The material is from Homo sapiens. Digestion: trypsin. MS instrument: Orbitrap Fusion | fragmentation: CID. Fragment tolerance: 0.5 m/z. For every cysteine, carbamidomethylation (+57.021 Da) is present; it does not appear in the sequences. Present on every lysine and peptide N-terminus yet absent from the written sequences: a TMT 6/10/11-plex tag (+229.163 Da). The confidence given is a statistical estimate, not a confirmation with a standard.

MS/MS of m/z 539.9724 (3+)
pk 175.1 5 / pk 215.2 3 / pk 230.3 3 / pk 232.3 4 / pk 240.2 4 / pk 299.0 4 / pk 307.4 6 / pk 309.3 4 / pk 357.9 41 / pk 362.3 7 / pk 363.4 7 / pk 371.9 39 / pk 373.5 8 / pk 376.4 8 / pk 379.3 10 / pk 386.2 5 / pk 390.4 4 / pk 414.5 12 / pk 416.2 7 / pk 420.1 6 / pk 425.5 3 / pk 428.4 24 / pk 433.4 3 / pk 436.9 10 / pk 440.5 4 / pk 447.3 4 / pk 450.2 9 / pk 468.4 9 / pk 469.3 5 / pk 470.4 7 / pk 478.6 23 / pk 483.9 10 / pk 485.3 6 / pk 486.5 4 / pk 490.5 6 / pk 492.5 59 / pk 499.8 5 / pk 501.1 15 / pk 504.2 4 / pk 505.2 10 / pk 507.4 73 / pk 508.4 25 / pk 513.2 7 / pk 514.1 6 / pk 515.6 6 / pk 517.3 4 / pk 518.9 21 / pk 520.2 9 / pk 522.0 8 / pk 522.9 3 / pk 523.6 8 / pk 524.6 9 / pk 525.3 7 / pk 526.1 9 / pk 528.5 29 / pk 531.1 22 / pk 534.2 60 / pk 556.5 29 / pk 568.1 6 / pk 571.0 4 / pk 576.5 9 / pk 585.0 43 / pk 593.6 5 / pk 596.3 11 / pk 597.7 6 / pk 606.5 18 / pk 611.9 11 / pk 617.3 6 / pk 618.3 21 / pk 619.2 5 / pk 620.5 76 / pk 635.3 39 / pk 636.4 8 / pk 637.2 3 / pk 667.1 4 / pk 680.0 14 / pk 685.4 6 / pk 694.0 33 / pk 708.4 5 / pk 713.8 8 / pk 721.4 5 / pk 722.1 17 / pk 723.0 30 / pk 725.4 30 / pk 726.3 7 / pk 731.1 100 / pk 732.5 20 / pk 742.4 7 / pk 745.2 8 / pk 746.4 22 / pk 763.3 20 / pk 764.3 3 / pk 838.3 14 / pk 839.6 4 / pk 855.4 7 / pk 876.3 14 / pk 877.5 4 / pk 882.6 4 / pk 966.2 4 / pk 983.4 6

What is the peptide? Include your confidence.
RVQELQQGAFGR
Certainty: 0.99
Competing matches: none

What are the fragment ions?
175.1 y(1); 371.9 b(4)^2; 379.3 y(3); 386.2 b(1); 428.4 b(5)^2; 450.2 y(4); 468.4 b(2)-NH3; 485.3 b(2); 492.5 b(6)^2; 507.4 y(5); 508.4 y(5) isotope; 534.2 p-H2O^3; 556.5 b(7)^2; 585.0 b(8)^2; 596.3 b(3)-NH3; 620.5 b(9)^2; 635.3 y(6); 636.4 y(6) isotope; 694.0 b(10)^2; 725.4 b(4)-NH3; 726.3 b(4)-NH3 isotope; 742.4 b(4); 763.3 y(7); 764.3 y(7) isotope; 855.4 b(5); 876.3 y(8); 877.5 y(8) isotope

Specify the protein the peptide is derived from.
ATP-dependent RNA helicase DDX54 (DDX54, Q8TDD1), residues 857 to 868.

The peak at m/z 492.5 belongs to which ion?
The ion b(6)^2 gives the peak at m/z 492.5; it corresponds to the first 6 residues (RVQELQ), charge 2+.